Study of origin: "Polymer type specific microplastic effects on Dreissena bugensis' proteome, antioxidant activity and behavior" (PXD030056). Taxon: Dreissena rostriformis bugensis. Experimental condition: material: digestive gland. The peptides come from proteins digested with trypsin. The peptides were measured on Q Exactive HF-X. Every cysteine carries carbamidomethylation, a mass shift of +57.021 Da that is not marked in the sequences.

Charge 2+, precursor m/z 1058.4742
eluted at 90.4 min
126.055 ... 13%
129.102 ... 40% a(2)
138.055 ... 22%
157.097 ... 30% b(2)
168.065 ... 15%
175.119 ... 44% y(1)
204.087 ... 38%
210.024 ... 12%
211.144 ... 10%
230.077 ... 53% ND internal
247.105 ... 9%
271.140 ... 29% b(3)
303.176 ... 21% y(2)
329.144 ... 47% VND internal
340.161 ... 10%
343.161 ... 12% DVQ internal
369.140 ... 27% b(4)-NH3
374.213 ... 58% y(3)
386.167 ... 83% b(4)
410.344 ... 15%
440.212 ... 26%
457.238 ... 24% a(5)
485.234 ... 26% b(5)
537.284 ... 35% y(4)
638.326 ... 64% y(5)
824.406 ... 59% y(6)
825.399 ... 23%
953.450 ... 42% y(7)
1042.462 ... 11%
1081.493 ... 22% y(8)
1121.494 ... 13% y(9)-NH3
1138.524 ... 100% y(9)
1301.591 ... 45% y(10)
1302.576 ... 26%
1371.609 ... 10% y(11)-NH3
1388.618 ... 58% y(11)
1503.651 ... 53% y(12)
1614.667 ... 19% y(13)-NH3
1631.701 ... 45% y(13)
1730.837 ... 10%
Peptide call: GVNDVQDSYGQEWTYAQR
ID confidence: near certain
Modified residues: none
Molecular formula: C91H130N26O33
Share of listed intensity explained: 82%
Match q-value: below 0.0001
Neutral mass: 2114.934 Da
Stretches of unproven order: G1-V2